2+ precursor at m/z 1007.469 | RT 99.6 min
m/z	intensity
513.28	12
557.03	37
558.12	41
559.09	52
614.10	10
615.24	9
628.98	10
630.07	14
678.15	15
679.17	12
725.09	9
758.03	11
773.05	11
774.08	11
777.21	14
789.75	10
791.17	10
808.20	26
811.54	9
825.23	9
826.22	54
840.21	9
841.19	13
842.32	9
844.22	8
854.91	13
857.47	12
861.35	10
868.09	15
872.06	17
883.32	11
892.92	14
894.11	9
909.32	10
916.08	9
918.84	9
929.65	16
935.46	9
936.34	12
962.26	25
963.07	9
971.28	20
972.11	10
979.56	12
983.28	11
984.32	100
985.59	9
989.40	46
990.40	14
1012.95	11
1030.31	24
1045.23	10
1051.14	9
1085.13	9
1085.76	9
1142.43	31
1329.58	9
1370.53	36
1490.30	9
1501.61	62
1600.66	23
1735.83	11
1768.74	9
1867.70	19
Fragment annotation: b5 513.28; y6 758.03; a7 844.22; y14^2+ 857.47; b7 872.06; y8 984.32; b9 1030.31; y10 1142.43; y11 1370.53; y12 1501.61; y13 1600.66; b15 1768.74; b16 1867.70
Suggested sequence: SNVIVMC[Nethylmaleimide]GTPESFYDVK [very high]
Modifications: N-ethylmaleimide on C7
Molecular formula: C89H136N20O29S2
Calculated mass: 2012.9224 Da
Cleavages seen: 9 of 16
From protein: Guanylyl cyclase C (Gucy2c, Q3UWA6)
Position in protein: 243-259
Order not shown by the fragments: S1-V3, G8-T9, P10-E11, S12-D15

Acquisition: The digesting enzyme was trypsin. Recorded with CID fragmentation (instrument: Orbitrap Fusion Lumos). Fragment m/z values are accurate only to about 0.5.